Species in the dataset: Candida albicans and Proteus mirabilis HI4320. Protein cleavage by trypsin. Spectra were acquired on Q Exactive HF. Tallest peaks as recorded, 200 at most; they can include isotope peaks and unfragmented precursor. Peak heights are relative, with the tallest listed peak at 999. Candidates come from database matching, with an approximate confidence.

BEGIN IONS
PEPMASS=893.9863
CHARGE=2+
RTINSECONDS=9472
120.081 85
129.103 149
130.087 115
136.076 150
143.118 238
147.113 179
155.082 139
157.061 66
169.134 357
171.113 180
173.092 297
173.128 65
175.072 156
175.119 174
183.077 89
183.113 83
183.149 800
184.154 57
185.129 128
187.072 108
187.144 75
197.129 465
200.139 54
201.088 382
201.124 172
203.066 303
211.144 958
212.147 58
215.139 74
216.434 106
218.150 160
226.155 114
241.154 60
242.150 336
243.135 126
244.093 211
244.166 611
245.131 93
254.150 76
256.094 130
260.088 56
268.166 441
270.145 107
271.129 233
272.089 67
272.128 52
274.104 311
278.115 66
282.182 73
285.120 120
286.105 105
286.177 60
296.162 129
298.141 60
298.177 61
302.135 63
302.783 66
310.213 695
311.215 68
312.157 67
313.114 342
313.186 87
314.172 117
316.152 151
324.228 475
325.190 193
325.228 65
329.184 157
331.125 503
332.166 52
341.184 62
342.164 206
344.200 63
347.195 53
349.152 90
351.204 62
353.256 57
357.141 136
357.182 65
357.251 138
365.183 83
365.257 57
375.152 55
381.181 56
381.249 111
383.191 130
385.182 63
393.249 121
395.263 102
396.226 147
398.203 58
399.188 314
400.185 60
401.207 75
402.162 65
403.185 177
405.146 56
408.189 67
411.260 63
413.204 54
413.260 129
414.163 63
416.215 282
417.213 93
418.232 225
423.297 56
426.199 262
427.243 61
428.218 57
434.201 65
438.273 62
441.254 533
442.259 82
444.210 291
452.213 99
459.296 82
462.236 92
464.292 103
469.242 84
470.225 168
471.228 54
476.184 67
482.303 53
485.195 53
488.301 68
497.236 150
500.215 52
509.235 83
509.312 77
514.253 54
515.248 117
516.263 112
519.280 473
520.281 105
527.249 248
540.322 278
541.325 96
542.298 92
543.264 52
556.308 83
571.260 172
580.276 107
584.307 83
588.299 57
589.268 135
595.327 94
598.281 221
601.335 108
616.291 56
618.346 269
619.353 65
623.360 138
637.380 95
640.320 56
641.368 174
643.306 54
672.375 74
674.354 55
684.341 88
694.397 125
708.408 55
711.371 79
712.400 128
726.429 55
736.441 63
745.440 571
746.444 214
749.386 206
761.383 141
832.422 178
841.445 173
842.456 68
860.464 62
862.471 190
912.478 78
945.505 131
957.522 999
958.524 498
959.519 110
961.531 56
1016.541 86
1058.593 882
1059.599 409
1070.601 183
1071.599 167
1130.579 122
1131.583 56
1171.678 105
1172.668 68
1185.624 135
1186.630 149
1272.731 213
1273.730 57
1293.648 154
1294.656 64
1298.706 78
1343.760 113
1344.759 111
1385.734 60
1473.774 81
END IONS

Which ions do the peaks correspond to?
[(147.113, "y1 +K"), (218.150, "y2 +A"), (347.195, "y3 +E"), (418.232, "y4 +A"), (519.280, "y5 +T"), (618.346, "y6 +V"), (749.386, "y7 +M"), (862.471, "y8 +L"), (961.531, "y9 +V"), (1058.593, "y10 +P"), (1171.678, "y11 +L"), (1272.731, "y12 +T"), (1343.760, "y13 +A"), (203.066, "b2 +SD"), (274.104, "b3 +A"), (331.125, "b4 +G"), (444.210, "b5 +L"), (515.248, "b6 +A"), (616.291, "b7 +T"), (129.103, "y1-H2O"), (130.087, "y1-NH3"), (200.139, "y2-H2O"), (201.124, "y2-NH3"), (329.184, "y3-H2O"), (401.207, "y4-NH3"), (256.094, "b3-H2O"), (313.114, "b4-H2O"), (426.199, "b5-H2O"), (497.236, "b6-H2O"), (598.281, "b7-H2O"), (711.371, "b8-H2O"), (175.072, "a2"), (416.215, "a5"), (588.299, "a7"), (242.150, "int AGL"), (244.093, "int DAG"), (286.177, "int LAT"), (302.135, "int TAE"), (310.213, "int LPV"), (313.186, "int AGLA"), (332.166, "int MVT"), (344.200, "int VLM"), (411.260, "int TLPV"), (423.297, "int LPVL"), (441.254, "int PVLM"), (540.322, "int PVLMV"), (641.368, "int PVLMVT"), (311.215, "int LPV isotope"), (442.259, "int PVLM isotope"), (520.281, "y5 isotope"), (541.325, "int PVLMV isotope"), (619.353, "y6 isotope"), (1059.599, "y10 isotope"), (1273.730, "y12 isotope"), (1344.759, "y13 isotope")]

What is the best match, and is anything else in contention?
SDAGLATLPVLMVTAEAK (0.99)
Another precursor seems to contribute: AVPLLYNALASGEMLPK/2 at m/z 893.99, with b2 171.113, y2 244.166, b3 268.166, y3 357.251, b4 381.249, y6 674.354, y7 761.383, y8 832.422, y9 945.505, y10 1016.541, y12 1293.648